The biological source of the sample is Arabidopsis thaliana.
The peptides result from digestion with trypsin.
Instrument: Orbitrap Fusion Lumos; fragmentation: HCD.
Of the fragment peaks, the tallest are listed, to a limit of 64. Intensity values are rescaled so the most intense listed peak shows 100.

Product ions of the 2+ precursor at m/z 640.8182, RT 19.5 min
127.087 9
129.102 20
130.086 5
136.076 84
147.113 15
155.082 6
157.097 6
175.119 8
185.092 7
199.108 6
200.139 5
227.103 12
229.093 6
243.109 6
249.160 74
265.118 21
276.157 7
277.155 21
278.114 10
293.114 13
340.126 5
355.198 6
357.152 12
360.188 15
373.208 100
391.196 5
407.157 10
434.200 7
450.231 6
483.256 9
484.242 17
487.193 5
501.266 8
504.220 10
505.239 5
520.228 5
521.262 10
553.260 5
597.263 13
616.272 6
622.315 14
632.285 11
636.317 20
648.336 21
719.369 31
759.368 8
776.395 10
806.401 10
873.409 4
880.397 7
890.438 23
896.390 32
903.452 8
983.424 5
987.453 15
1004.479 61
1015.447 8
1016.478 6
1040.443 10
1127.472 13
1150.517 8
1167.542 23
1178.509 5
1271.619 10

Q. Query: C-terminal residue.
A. Lysine (K).

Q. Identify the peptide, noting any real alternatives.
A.
  IYNNQFQPEK: 0.99

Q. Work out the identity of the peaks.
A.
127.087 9 n/a
129.102 20 y1-H2O
130.086 5 y1-NH3
136.076 84 Y immonium
147.113 15 y1
155.082 6 n/a
157.097 6 n/a
175.119 8 n/a
185.092 7 n/a
199.108 6 internal PE-CO
200.139 5 n/a
227.103 12 internal PE
229.093 6 internal NN
243.109 6 internal NQ
249.160 74 a2
265.118 21 n/a
276.157 7 y2
277.155 21 b2
278.114 10 internal YN
293.114 13 n/a
340.126 5 n/a
355.198 6 y3-H2O
357.152 12 internal NNQ
360.188 15 n/a
373.208 100 y3
391.196 5 b3
407.157 10 n/a
434.200 7 n/a
450.231 6 n/a
483.256 9 y4-H2O
484.242 17 y4-NH3
487.193 5 n/a
501.266 8 y4
504.220 10 internal NNQF
505.239 5 b4
520.228 5 n/a
521.262 10 n/a
553.260 5 n/a
597.263 13 n/a
616.272 6 b5-NH3
622.315 14 n/a
632.285 11 n/a
636.317 20 n/a
648.336 21 y5
719.369 31 n/a
759.368 8 y6-NH3
776.395 10 y6
806.401 10 n/a
873.409 4 y7-NH3
880.397 7 n/a
890.438 23 y7
896.390 32 n/a
903.452 8 n/a
983.424 5 n/a
987.453 15 n/a
1004.479 61 y8
1015.447 8 n/a
1016.478 6 n/a
1040.443 10 n/a
1127.472 13 n/a
1150.517 8 y9-NH3
1167.542 23 y9
1178.509 5 n/a
1271.619 10 n/a

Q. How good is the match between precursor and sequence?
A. Using the theoretical m/z of 640.8171, one obtains an error of +1.7 ppm.

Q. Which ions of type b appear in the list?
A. b2, b3 and b4.

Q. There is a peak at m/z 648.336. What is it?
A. m/z: 648.336 | Ion: y5 | Description: the last 5 residues (FQPEK), charge 1+